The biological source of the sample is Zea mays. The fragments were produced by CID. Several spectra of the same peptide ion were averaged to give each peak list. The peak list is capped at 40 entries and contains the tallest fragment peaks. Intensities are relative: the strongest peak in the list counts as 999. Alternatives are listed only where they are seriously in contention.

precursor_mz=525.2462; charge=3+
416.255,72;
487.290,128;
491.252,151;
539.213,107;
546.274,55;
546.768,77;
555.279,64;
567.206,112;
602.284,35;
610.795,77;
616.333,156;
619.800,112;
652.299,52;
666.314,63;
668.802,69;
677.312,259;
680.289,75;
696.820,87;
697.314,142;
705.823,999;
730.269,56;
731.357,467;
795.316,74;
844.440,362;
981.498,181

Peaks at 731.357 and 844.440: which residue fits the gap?
Gap of 113.083 observed, consistent with residue mass 113.084 for leucine or isoleucine (L/I).

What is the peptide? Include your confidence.
  YGDEQHLDEALQR, 0.99

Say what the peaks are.
y3 416.255
y4 487.290
y8^2 491.252
y9-H2O^2 546.274
y9-NH3^2 546.768
y9^2 555.279
y10-H2O^2 610.795
y5 616.333
y10^2 619.800
y11-NH3^2 668.802
y11^2 677.312
y12-H2O^2 696.820
y12-NH3^2 697.314
y12^2 705.823
b6 730.269
y6 731.357
y7 844.440
y8 981.498

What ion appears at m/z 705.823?
The identity of the m/z 705.823 peak is y12^2: the last 12 residues (GDEQHLDEALQR), charge 2+.

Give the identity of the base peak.
Ion y12^2 is the peak at m/z 705.823: the last 12 residues (GDEQHLDEALQR), charge 2+.

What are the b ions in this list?
b6.